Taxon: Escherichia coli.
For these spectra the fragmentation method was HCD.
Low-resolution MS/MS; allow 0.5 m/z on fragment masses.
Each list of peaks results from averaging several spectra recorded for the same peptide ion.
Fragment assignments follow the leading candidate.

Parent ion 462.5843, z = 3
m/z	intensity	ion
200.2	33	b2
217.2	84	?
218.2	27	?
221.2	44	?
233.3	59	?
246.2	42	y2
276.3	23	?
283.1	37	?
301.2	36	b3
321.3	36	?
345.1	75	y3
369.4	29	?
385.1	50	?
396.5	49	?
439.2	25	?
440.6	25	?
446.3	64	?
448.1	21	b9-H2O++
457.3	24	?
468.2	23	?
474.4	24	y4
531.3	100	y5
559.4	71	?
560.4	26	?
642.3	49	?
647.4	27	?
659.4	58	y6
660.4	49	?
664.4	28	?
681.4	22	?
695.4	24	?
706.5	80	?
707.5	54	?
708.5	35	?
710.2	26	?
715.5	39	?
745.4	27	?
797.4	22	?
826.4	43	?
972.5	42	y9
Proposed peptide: AQTILEAQGEVAR
Assignment confidence: 99%
Elemental formula: C58H100N18O21; Intensity explained: 26%; Backbone bonds with an ion: 8 of 12; Protein's organism: Escherichia coli; Residues the ladder does not order: A1-Q2, L5-A7, A12-R13